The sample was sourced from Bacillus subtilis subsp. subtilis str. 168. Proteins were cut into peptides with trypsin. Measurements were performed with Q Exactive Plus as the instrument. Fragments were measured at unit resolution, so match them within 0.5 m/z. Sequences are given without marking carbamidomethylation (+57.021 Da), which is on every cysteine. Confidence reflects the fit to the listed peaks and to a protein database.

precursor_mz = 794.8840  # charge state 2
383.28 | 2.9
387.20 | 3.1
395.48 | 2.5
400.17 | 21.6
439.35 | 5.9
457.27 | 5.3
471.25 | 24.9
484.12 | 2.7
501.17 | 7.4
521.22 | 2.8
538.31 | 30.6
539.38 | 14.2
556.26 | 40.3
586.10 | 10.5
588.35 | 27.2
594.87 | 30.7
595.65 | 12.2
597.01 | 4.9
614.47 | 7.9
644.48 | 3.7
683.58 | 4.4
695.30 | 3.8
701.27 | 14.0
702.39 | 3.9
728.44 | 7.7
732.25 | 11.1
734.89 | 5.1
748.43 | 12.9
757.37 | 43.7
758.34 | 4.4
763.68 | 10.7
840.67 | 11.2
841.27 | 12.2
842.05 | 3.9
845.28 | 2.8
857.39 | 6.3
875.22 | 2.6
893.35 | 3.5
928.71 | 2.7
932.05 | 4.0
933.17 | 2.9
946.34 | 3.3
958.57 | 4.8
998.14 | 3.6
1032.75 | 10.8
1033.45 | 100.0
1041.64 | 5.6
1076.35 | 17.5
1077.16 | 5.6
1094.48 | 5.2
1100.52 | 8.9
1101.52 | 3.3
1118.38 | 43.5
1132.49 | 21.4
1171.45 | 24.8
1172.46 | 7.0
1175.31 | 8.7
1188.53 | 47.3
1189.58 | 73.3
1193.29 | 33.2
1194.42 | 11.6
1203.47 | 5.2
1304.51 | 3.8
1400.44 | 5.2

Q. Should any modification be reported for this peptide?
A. No, there is none to report.

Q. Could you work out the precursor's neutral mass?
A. 1587.753 Da, where the mass equals 2 times (m/z − 1.00728).

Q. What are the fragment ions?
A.
* 1033.45 = y11
* 1189.58 = b13
* 1118.38 = b12
* 556.26 = b6
* 538.31 = b6-H2O
* 471.25 = y5
* 1171.45 = b13-H2O
* 400.17 = y4
* 1132.49 = y12
* 539.38 = b6-H2O iso1
* 732.25 = y8
* 1100.52 = b12-H2O
* 728.44 = b8
* 857.39 = b9
* 457.27 = b5
* 1203.47 = y13
* 1304.51 = y14

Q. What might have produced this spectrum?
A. GLNTAVGDEGGFAPNLG
P(correct): 0.99